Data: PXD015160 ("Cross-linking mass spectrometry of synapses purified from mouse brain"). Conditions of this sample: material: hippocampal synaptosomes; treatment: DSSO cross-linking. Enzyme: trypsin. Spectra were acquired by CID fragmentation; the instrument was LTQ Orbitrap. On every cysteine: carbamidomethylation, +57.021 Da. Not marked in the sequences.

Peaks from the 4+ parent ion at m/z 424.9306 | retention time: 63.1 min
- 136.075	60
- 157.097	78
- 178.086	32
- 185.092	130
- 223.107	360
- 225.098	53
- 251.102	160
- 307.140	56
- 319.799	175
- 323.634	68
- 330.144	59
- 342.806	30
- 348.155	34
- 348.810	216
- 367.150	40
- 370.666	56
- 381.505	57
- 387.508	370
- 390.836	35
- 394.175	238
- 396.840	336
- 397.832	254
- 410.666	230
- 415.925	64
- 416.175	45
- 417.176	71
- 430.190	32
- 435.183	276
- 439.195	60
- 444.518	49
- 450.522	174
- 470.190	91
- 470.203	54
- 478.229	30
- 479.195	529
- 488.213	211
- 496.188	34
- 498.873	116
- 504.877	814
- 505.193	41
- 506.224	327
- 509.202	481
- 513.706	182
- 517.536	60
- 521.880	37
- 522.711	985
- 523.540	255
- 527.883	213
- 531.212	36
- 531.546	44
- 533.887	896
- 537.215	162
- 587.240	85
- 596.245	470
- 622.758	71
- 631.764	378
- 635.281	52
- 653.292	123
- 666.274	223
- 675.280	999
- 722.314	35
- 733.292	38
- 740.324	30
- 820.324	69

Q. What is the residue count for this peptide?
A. 15 residues long.

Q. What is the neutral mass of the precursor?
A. By the relation M = (m/z − 1.00728) × 4, M is 1695.693 Da.

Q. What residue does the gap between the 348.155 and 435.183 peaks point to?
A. A difference of 87.028 is observed; it matches serine (S), residue mass 87.032.

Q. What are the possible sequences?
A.
1. PSYSAFSHSSHDSCK (very high, 99%)

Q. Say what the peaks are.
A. 675.280 -> y12^2, 522.711 -> y9^2, 533.887 -> y14^3, 504.877 -> y13^3, 479.195 -> y8^2, 509.202 -> y4, 596.245 -> y10^2, 631.764 -> y11^2, 223.107 -> internal-SY-CO, 396.840 -> b11^3, 506.224 -> b5, 435.183 -> b4, 397.832 -> y10^3, 394.175 -> y3, 410.666 -> y7^2, 666.274 -> y12-H2O^2, 348.810 -> y9^3, 488.213 -> b5-H2O, 513.706 -> y9-H2O^2, 319.799 -> y8^3, 450.522 -> y12^3, 251.102 -> internal-SY, 185.092 -> b2, 653.292 -> b6, 470.190 -> y8-H2O^2, 587.240 -> y10-H2O^2, 157.097 -> a2, 417.176 -> b4-H2O, 622.758 -> y11-H2O^2, 820.324 -> y7, 323.634 -> y5^2, 136.075 -> Y immonium, 517.536 -> b14^3, 439.195 -> b8^2, 330.144 -> b3-H2O, 307.140 -> y2, 225.098 -> internal-SH, 635.281 -> b6-H2O, 367.150 -> y6^2, 733.292 -> y6, 722.314 -> b7-H2O, 348.155 -> b3, 430.190 -> b8-H2O^2, 478.229 -> a5, 740.324 -> b7

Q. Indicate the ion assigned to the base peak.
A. Peak at m/z 675.280, assigned y12^2: the last 12 residues (SAFSHSSHDSCK), charge 2+.

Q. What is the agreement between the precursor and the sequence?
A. The m/z should be 424.9310 in theory, so the error is -0.8 ppm.

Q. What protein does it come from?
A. Protocadherin 1 (Pcdh1, F7BJK1), residues 1028 to 1042.

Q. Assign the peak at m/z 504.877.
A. The peak at m/z 504.877 belongs to y13^3, i.e. the last 13 residues (YSAFSHSSHDSCK), charge 3+.